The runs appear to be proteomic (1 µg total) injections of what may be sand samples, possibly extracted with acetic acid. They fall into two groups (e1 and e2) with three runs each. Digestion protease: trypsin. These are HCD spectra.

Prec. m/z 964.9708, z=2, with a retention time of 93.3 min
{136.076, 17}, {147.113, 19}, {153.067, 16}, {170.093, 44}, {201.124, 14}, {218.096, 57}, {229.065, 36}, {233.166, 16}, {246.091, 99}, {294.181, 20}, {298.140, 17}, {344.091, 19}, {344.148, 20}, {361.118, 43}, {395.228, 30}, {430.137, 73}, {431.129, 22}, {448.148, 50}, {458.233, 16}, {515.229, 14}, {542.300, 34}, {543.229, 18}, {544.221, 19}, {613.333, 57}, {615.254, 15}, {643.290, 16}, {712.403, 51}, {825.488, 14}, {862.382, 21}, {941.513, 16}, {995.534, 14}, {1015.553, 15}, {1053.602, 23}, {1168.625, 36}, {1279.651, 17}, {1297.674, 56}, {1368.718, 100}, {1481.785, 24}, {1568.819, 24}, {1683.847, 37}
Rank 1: NMDSIAEDLDIVAFTFK, probability 99%
Modifications: none
Elemental formula: C86H133N19O29S
Calculated monoisotopic mass: 1927.9237 Da
Precursor error: +1.7 ppm
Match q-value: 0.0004
Neutral mass: 1927.927 Da
Stretches of unproven order: N1-M2, L9-D10
Peak labels: y1 (147.11) | internal SI (201.12) | a2 (218.10) | b2-NH3 (229.07) | b2 (246.09) | y2 (294.18) | b3-NH3 (344.09) | internal DLD (344.15) | b3 (361.12) | y3 (395.23) | b4-H2O (430.14) | b4-NH3 (431.13) | b4 (448.15) | y4 (542.30) | b5-H2O (543.23) | y5 (613.33) | y6 (712.40) | y7 (825.49) | y9 (1053.60) | y10 (1168.63) | y11-H2O (1279.65) | y11 (1297.67) | y12 (1368.72) | y13 (1481.79) | y14 (1568.82) | y15 (1683.85)